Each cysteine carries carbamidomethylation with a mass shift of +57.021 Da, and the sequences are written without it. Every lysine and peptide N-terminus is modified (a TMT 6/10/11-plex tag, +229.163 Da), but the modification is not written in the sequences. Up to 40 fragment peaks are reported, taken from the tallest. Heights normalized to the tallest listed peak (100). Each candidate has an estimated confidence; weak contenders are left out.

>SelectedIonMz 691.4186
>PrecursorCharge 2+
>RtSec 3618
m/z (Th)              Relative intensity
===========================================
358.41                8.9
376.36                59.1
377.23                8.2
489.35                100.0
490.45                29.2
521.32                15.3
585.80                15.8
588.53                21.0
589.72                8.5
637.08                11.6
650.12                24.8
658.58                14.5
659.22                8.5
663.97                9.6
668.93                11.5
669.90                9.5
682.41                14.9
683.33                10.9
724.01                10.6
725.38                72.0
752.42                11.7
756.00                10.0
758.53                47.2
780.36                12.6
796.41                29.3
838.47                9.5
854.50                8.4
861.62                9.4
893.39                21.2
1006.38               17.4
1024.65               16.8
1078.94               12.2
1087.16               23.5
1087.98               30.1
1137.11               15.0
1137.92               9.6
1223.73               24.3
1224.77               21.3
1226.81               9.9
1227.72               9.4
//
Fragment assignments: 376.36 is y1 | 489.35 is y2 | 861.62 is y5 | 1024.65 is y6 | 358.41 is b2 | 521.32 is b3 | 780.36 is b5 | 893.39 is b6 | 1006.38 is b7 | 682.41 is precursor-H2O^2+ | 377.23 is y1 isotope | 490.45 is y2 isotope
Possible sequences:
#1 GAYMQLLK (prob. 0.95)
Modifications: only the fixed ones | Cleavages seen: 5 of 7

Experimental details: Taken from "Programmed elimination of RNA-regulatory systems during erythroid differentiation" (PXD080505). The study's record names Homo sapiens and Mus musculus. The sample: material: sorted blood reticulocytes; method: TMT multiplexed, SPS-MS3 with FAIMS; fraction: BPRP fraction 07. enzyme=trypsin. Precursor fragmentation: CID. Fragment tolerance: 0.5 m/z.